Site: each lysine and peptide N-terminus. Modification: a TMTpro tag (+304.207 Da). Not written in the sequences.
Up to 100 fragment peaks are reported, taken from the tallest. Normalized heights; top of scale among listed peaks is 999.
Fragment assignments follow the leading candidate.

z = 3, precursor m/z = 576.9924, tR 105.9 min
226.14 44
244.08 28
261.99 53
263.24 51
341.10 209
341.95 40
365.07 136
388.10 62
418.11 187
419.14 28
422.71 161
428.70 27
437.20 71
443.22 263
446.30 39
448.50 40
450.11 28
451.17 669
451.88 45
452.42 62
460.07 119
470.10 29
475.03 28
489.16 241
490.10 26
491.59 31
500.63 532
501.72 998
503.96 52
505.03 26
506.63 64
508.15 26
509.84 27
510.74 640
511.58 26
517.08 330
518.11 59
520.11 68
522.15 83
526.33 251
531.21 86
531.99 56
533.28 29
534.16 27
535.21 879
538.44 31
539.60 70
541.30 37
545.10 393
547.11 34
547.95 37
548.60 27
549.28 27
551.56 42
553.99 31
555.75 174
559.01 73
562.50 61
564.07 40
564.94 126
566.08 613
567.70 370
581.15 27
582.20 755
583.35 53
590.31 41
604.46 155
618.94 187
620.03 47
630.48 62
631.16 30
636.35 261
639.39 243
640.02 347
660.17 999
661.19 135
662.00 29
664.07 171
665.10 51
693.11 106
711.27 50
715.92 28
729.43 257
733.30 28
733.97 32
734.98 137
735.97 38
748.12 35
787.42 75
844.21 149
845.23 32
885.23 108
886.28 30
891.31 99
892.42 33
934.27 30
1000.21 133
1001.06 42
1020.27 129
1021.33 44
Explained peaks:
* 365.07 = y3^2
* 418.11 = b1
* 419.14 = b1 isotope
* 422.71 = y4^2
* 443.22 = b5^2
* 451.17 = y1
* 500.63 = b6^2
* 526.33 = y6-H2O^2
* 531.21 = b2
* 535.21 = y6^2
* 566.08 = y2
* 582.20 = b7^2
* 640.02 = b8^2
* 660.17 = b3
* 661.19 = b3 isotope
* 729.43 = y3
* 844.21 = y4
* 845.23 = y4 isotope
* 885.23 = b5
* 886.28 = b5 isotope
* 1000.21 = b6
* 1001.06 = b6 isotope
Top hit: IIEPQDYDK
Estimated confidence: 0.99
PTMs: only the fixed ones; Chemical formula: C66[13C]14H127N13[15N]4O24; Precursor mass error: -2.2 ppm; Share of listed intensity explained: 47%; Neutral mass: 1727.955 Da; Residues whose order the peaks leave open: P4-Q5

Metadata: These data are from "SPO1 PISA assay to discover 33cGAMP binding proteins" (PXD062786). The specimen is from Bacillus phage SPO1. The proteins had been digested by trypsin. The instrument in this experiment was Orbitrap Eclipse; ions were fragmented by CID. Fragment tolerance: 0.5 m/z.